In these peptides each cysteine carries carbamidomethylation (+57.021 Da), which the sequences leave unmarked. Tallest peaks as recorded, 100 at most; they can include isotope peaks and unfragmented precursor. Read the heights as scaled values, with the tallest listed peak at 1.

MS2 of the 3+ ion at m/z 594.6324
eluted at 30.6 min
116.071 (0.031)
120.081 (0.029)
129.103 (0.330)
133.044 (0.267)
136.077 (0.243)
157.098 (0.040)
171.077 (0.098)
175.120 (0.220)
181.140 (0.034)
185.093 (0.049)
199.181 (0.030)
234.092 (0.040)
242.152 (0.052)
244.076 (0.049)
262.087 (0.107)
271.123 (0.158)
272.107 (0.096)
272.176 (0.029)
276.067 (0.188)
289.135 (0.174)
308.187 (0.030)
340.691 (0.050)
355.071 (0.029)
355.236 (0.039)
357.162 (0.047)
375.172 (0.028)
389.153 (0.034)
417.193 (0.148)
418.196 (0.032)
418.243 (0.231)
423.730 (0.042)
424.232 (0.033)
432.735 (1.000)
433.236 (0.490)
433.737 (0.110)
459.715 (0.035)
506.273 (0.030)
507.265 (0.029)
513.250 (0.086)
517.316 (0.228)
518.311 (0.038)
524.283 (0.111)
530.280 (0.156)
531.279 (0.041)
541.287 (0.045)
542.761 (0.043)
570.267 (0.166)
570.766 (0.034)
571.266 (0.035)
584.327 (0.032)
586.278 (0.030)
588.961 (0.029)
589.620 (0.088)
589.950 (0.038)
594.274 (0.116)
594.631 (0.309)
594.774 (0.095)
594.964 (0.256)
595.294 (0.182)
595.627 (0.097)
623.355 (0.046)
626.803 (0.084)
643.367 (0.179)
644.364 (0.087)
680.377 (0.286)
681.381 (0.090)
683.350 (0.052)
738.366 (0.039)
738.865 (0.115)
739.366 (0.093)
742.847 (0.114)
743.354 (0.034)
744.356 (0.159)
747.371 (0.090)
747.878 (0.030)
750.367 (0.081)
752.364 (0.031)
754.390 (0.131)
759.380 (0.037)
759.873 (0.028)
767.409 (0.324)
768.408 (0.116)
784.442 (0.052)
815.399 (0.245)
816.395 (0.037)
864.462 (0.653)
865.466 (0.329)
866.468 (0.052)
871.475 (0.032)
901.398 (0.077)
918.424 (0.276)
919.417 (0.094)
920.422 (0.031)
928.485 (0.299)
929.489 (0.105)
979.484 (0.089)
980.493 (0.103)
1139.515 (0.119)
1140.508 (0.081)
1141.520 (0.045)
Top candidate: CKQLICDPSYVKDR, almost certain
Molecular formula: C75H124N22O24S2
Mass error: +8.6 ppm
Intensity explained: 73%
Protein's organism: Homo sapiens
Observed mass: 1780.875 Da
Assigned peaks:
- y7²⁺, 432.735
- y7, 864.462
- y7²⁺ M+1, 433.236
- y7 M+1, 865.466
- y6, 767.409
- prec³⁺, 594.631
- y5, 680.377
- b7, 918.424
- a1, 133.044
- prec³⁺ M+1, 594.964
- immonium Y, 136.077
- y3, 418.243
- y4, 517.316
- y1, 175.120
- int(CD), 276.067
- prec³⁺ M+2, 595.294
- b5, 643.367
- b2, 289.135
- y9²⁺, 570.267
- b2-H2O, 271.123
- b4, 530.280
- b3, 417.193
- y9, 1139.515
- y6 M+1, 768.408
- y12-NH3²⁺, 738.865
- y7²⁺ M+2, 433.737
- y8 M+1, 980.493
- prec³⁺ M+3, 595.627
- b2-NH3, 272.107
- y12-NH3²⁺ M+1, 739.366
- y12²⁺, 747.371
- y5 M+1, 681.381
- y8, 979.484
- b4-NH3, 513.250
- y10²⁺, 626.803
- y9 M+1, 1140.508
- b7-NH3, 901.398
- int(QL), 242.152
- y11²⁺, 683.350
- y7 M+2, 866.468
- y5²⁺, 340.691
- int(PS), 185.093
- y9 M+2, 1141.520
- y13³⁺, 541.287
- b9-H2O²⁺, 542.761
- y7-H2O²⁺, 423.730
- b4 M+1, 531.279
- int(PS-CO), 157.098
- int(QLI), 355.236
- b12-NH3²⁺, 738.366
- y9²⁺ M+2, 571.266
- b7²⁺, 459.715
- y9²⁺ M+1, 570.766
- int(ICD), 389.153
- y7-H2O²⁺ M+1, 424.232
- b3 M+1, 418.196
- y12²⁺ M+1, 747.878
- prec-NH3³⁺, 588.961

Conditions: Source species: Homo sapiens. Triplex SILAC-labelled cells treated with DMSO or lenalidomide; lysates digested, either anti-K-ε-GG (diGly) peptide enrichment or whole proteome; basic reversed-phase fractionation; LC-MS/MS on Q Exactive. Proteins were proteolysed with trypsin. Fragmentation mode: HCD.